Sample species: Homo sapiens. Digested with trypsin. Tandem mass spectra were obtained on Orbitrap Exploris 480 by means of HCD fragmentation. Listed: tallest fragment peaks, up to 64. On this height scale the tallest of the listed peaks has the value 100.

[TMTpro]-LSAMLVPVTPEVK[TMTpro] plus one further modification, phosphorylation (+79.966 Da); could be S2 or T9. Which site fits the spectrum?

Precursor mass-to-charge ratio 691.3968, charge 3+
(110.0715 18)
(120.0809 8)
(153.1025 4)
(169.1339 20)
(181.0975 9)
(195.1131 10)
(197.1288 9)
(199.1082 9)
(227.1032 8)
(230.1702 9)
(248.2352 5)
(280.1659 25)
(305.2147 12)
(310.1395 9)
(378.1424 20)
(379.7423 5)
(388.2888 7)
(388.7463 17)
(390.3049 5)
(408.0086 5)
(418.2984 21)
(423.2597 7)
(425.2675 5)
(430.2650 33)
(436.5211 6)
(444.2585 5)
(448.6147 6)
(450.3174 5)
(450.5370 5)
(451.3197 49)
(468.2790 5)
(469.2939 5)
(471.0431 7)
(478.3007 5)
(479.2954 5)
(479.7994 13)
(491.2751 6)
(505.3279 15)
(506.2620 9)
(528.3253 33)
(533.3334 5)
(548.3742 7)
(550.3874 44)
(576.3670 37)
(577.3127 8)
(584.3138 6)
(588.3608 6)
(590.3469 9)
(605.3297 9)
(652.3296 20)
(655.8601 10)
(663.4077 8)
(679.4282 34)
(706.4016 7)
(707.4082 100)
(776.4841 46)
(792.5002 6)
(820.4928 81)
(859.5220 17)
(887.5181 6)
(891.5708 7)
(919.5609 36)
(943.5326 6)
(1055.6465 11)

The modification lies on T9, hence [TMTpro]-LSAMLVPVT[Phospho]PEVK[TMTpro]. The assignment to T9 agrees with b3 at 576.3670, b4 at 707.4082 and b5 at 820.4928, while the assignment to S2 does not.

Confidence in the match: 99%
Matched peaks:
- int. VP-CO, 169.13
- int. VP, 197.13
- int. PE-CO, 199.11
- int. PE, 227.10
- tag ion, 305.21
- int. PVT[Phospho], 378.14
- y4-H2O²⁺, 379.74
- y4²⁺, 388.75
- a1, 390.30
- b1, 418.30
- y5-H3PO4²⁺, 430.27
- y1, 451.32
- y6-H3PO4²⁺, 479.80
- b2, 505.33
- y7-H3PO4²⁺, 528.33
- a3, 548.37
- y2, 550.39
- b3, 576.37
- y7²⁺, 577.31
- y3, 679.43
- b4, 707.41
- y4, 776.48
- a5, 792.50
- b5, 820.49
- y5-H3PO4, 859.52
- a6, 891.57
- b6, 919.56
- y7-H3PO4, 1055.65